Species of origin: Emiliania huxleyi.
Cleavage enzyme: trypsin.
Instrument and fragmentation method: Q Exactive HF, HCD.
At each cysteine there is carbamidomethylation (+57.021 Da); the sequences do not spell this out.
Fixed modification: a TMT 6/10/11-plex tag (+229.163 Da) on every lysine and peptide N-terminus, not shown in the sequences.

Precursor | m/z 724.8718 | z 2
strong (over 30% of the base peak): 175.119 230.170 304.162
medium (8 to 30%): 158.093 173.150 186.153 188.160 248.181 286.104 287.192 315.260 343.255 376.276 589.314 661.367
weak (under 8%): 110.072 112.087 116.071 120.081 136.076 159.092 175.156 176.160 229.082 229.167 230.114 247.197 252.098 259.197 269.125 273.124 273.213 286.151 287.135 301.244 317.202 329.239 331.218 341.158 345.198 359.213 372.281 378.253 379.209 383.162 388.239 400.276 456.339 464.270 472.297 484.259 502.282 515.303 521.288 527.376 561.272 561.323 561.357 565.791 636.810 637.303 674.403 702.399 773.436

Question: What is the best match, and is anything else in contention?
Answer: GTGGSIAWADER
Estimated confidence: 0.99

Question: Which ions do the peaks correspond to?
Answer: imm(R-NH3) (112.087), y1-NH3 (158.093), imm(W) (159.092), y1 (175.119), whole tag (230.170), a1 (259.197), y2-H2O (286.151), y2-NH3 (287.135), b1 (287.192), y2 (304.162), b2 (388.239), b4 (502.282), a5 (561.323), b5 (589.314), a6 (674.403), b6 (702.399), b7 (773.436)

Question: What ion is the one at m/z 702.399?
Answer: m/z 702.399 is due to b6, that is, the first 6 residues (GTGGSI), charge 1+.

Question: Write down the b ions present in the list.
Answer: b1, b2, b4, b5, b6 and b7.

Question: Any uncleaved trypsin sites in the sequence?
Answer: Missed cleavages: none.

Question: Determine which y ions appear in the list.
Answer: y1 and y2.